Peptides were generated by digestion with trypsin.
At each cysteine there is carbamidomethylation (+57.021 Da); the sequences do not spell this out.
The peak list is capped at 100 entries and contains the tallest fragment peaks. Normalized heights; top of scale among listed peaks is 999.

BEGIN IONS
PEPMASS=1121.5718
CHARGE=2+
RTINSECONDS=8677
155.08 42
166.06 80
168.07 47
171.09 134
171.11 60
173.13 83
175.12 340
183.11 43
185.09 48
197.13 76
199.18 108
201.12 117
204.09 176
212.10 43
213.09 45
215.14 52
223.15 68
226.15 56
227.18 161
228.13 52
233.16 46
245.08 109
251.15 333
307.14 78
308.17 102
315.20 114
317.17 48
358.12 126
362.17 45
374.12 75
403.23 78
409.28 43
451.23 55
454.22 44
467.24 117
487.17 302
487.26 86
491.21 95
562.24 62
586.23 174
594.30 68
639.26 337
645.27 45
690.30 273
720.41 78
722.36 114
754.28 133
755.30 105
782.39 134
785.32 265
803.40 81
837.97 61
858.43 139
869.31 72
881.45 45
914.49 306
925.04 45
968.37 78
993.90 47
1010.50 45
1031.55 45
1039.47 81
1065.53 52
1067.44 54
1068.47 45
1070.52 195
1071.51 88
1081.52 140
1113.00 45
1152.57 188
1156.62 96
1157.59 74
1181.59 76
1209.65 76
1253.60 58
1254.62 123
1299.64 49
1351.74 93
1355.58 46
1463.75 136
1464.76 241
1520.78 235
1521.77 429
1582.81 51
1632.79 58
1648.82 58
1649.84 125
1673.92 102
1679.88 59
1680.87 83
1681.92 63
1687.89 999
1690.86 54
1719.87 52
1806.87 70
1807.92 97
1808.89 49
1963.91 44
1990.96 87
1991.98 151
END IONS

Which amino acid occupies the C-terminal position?
Arginine [R].

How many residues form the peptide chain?
A total of 21 residues.

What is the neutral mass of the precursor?
A neutral mass of 2241.129 Da follows from (m/z − 1.00728) × 2.

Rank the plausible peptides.
* LHGQSAQGPLTAAEVYAMLER (prob. 0.99)

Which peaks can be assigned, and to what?
175.12 y1 +R; 782.39 y6; 881.45 y7 +V; 1010.50 y8 +E; 1081.52 y9 +A; 1152.57 y10 +A; 1253.60 y11 +T; 1463.75 y13 +PL; 1520.78 y14 +G; 1648.82 y15 +Q; 1719.87 y16 +A; 1806.87 y17 +S; 1991.98 y19 +GQ; 251.15 b2 +LH; 308.17 b3 +G; 594.30 b6 +QSA; 722.36 b7 +Q; 858.43 b9-H2O; 803.40 b16-H2O^2; 1808.89 b18-NH3; 223.15 a2

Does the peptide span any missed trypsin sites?
None.

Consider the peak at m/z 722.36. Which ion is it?
The peak at m/z 722.36 is assigned to b7, which represents the first 7 residues (LHGQSAQ), charge 1+.

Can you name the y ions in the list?
y1, y6, y7, y8, y9, y10, y11, y13, y14, y15, y16, y17 and y19.